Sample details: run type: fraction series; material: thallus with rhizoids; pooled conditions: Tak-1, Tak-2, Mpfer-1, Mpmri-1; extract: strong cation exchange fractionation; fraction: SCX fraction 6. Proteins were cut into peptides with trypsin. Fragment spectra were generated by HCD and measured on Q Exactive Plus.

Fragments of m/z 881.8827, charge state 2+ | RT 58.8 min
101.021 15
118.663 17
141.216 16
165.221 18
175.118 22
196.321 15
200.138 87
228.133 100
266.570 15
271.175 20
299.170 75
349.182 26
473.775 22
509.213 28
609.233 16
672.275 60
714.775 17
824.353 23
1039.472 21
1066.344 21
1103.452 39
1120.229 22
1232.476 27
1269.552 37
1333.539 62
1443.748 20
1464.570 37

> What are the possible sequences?
- NLAMTEM(ox)NGIYC(cam)SSR - 99%

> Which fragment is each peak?
- 175.12: y1
- 200.14: a2
- 228.13: b2
- 271.18: a3
- 299.17: b3
- 349.18: y3
- 509.21: y4
- 672.28: y5
- 1103.45: y9
- 1269.55: y11-CH4SO
- 1333.54: y11
- 1464.57: y12

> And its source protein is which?
RRM domain-containing protein (AXG93_3340s1120, A0A176VUG4), residues 199 to 213.